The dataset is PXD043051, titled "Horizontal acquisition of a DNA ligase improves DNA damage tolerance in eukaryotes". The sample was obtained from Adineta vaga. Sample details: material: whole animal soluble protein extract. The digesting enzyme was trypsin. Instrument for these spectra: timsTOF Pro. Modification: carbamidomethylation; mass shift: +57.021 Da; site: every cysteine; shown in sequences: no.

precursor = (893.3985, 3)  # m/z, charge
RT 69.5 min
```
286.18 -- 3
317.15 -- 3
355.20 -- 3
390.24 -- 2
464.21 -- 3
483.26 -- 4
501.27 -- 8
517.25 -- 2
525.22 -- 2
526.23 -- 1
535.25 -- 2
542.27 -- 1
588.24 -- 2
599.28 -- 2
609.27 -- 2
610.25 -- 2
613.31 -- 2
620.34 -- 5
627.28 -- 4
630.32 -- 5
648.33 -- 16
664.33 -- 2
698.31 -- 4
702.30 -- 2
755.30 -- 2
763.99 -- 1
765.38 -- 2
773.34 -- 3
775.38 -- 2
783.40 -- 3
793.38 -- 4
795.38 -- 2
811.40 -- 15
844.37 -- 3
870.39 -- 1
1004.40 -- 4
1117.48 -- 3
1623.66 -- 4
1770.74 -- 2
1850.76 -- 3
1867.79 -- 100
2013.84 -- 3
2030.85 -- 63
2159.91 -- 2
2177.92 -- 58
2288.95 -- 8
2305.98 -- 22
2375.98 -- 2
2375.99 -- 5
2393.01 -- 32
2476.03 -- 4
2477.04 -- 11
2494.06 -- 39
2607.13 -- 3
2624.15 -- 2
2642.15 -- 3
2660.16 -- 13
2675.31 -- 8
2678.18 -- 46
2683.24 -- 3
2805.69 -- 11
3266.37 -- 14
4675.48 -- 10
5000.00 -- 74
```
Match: AITSQFYPFNNDYLCAACHETR
Est. probability: 99%
Other candidates: n/a
Molecular formula: C117H168N32O37S2
Calculated mass: 2677.1690 Da
Matched intensity: 73%
Bonds covered: 15 of 21
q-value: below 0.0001
Observed mass: 2677.174 Da
Peaks accounted for:
  542.27 y4
  702.30 y5
  773.34 y6
  844.37 y7
  1004.40 y8
  1117.48 y9
  1623.66 y13
  1770.74 y14
  1867.79 y15
  2030.85 y16
  2177.92 y17
  2305.98 y18
  2393.01 y19
  2494.06 y20
  2607.13 y21
  286.18 b3
  501.27 b5
  648.33 b6
  811.40 b7
  1850.76 y15-NH3
  2013.84 y16-NH3
  2159.91 y17-H2O
  2288.95 y18-NH3
  2375.98 y19-NH3
  2476.03 y20-H2O
  2477.04 y20-NH3
  355.20 b4-H2O
  483.26 b5-H2O
  793.38 b7-H2O
  620.34 a6
  783.40 a7
  2678.18 parent
  317.15 TSQ internal
  464.21 TSQF internal
  526.23 SQFY internal
  588.24 PFNND internal